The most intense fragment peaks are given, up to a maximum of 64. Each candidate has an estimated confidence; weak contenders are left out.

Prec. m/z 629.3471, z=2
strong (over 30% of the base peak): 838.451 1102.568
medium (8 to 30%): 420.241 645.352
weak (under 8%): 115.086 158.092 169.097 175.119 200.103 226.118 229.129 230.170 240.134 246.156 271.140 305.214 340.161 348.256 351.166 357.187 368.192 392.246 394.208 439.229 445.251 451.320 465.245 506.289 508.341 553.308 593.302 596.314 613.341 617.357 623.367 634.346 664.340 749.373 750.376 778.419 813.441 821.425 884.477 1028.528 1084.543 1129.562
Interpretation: [TMTpro]-DPQPAAQAR
Est. probability: 0.99
Theoretical neutral mass: 1256.6798 Da
Mass error: -0.1 ppm
Matched intensity: 72%
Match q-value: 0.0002
Protein: Solute carrier family 38 member 10 (Slc38a10, Q5I012)
Protein's organism: Mus musculus
Neutral mass: 1256.680 Da
Peak annotations:
  158.092 y1-17
  169.097 int PA
  175.119 y1
  200.103 int AQ
  226.118 int PQ
  229.129 y2-17
  240.134 int PAA
  246.156 y2
  271.140 int AAQ
  305.214 tag ion
  357.187 y3-17
  368.192 int QPAA
  392.246 a1
  394.208 int PQPA
  420.241 b1
  439.229 int PAAQA
  445.251 y4
  465.245 int PQPAA
  593.302 int PQPAAQ
  596.314 y6-17
  613.341 y6
  617.357 a3
  645.352 b3
  813.441 b5
  821.425 y8-17
  838.451 y8
  884.477 b6

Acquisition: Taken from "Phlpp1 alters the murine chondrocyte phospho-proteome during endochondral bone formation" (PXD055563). Derived from Mus musculus. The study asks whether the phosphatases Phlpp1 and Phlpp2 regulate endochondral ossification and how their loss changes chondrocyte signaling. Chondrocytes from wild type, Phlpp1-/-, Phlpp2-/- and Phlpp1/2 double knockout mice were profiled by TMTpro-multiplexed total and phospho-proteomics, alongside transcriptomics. Conditions of this sample: material: chondrocytes; extract: total protein (unenriched); fraction: 01. The peptides result from digestion with trypsin. Source instrument: Orbitrap Fusion Lumos.